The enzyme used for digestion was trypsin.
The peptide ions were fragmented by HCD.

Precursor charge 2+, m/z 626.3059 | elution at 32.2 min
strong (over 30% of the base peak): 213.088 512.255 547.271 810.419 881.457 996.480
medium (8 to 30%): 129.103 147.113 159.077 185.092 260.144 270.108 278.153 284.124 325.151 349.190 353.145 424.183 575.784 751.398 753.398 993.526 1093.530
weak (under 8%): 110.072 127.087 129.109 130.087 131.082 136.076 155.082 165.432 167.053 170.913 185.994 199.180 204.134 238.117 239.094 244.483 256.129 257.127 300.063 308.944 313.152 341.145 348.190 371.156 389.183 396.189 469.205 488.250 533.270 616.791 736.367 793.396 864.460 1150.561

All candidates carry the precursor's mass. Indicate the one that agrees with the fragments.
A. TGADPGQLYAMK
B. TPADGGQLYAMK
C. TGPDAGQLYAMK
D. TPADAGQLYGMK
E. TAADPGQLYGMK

TGPDAGQLYAMK, listed as C. Series b and y, matched ions: 11 for A, 8 for B, 15 for C, 4 for D and 4 for E.

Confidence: secure, 99%
Fragment assignments:
int GP-CO 127.087
y1-H2O 129.103
y1-NH3 130.087
a2 131.082
imm. Y 136.076
y1 147.113
int GP 155.082
b2 159.077
int PD-CO 185.092
int PD 213.088
b3-H2O 238.117
b3 256.129
int AGQ 257.127
y2-H2O 260.144
int GPD 270.108
y2 278.153
int PDA 284.124
int GPDA 341.145
int LYA 348.190
y3 349.190
b4-H2O 353.145
b4 371.156
b5-H2O 424.183
int PDAGQ 469.205
y4 512.255
y10++ 547.271
y11++ 575.784
y6-NH3 736.367
y6 753.398
y7-NH3 793.396
y7 810.419
y8 881.457
y9 996.480
y10 1093.530
y11 1150.561